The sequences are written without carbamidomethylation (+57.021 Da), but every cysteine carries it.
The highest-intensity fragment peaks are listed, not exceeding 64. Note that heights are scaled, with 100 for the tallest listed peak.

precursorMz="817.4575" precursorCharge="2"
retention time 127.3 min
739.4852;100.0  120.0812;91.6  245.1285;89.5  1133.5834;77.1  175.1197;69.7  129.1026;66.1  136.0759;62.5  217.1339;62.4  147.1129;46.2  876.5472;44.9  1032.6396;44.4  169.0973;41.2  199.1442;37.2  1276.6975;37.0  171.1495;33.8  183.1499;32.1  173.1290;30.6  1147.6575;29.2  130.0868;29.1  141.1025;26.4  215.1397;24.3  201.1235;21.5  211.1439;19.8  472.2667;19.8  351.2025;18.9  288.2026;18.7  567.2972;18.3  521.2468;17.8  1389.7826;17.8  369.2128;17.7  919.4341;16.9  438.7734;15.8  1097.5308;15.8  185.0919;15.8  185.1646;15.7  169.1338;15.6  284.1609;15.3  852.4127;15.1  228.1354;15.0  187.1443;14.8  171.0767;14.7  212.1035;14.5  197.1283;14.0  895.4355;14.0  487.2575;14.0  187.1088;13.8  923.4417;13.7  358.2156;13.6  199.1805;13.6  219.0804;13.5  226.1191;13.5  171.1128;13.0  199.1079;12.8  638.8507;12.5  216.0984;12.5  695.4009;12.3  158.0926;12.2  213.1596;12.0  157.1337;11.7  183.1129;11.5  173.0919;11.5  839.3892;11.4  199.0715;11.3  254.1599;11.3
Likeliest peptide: PFIEDGVHPQLLIR
Match confidence: firm
Modified residues: none
Calculated mass: 1632.8988 Da
Precursor error: +1.0 ppm
Bond coverage: 8 of 13
Neutral mass: 1632.900 Da
Peak identities:
739.4852;100.0 [y6]  120.0812;91.6 [imm F]  245.1285;89.5 [b2]  1133.5834;77.1 [?]  175.1197;69.7 [y1]  129.1026;66.1 [?]  136.0759;62.5 [?]  217.1339;62.4 [a2]  147.1129;46.2 [?]  876.5472;44.9 [y7]  1032.6396;44.4 [y9]  169.0973;41.2 [?]  199.1442;37.2 [?]  1276.6975;37.0 [y11]  171.1495;33.8 [?]  183.1499;32.1 [?]  173.1290;30.6 [?]  1147.6575;29.2 [y10]  130.0868;29.1 [?]  141.1025;26.4 [?]  215.1397;24.3 [?]  201.1235;21.5 [?]  211.1439;19.8 [?]  472.2667;19.8 [?]  351.2025;18.9 [?]  288.2026;18.7 [y2]  567.2972;18.3 [?]  521.2468;17.8 [?]  1389.7826;17.8 [y12]  369.2128;17.7 [?]  919.4341;16.9 [?]  438.7734;15.8 [y7++]  1097.5308;15.8 [?]  185.0919;15.8 [?]  185.1646;15.7 [?]  169.1338;15.6 [?]  284.1609;15.3 [?]  852.4127;15.1 [?]  228.1354;15.0 [?]  187.1443;14.8 [?]  171.0767;14.7 [?]  212.1035;14.5 [?]  197.1283;14.0 [?]  895.4355;14.0 [b8]  487.2575;14.0 [b4]  187.1088;13.8 [?]  923.4417;13.7 [?]  358.2156;13.6 [b3]  199.1805;13.6 [?]  219.0804;13.5 [?]  226.1191;13.5 [internal-PQ]  171.1128;13.0 [?]  199.1079;12.8 [?]  638.8507;12.5 [y11++]  216.0984;12.5 [?]  695.4009;12.3 [y12++]  158.0926;12.2 [y1-NH3]  213.1596;12.0 [?]  157.1337;11.7 [?]  183.1129;11.5 [?]  173.0919;11.5 [?]  839.3892;11.4 [?]  199.0715;11.3 [?]  254.1599;11.3 [?]

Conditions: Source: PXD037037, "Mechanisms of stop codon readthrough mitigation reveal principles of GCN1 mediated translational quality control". Species in the dataset: Caenorhabditis elegans and Homo sapiens. The digest was prepared with trypsin. Peptides were fragmented with HCD and the spectra were recorded on Q Exactive HF.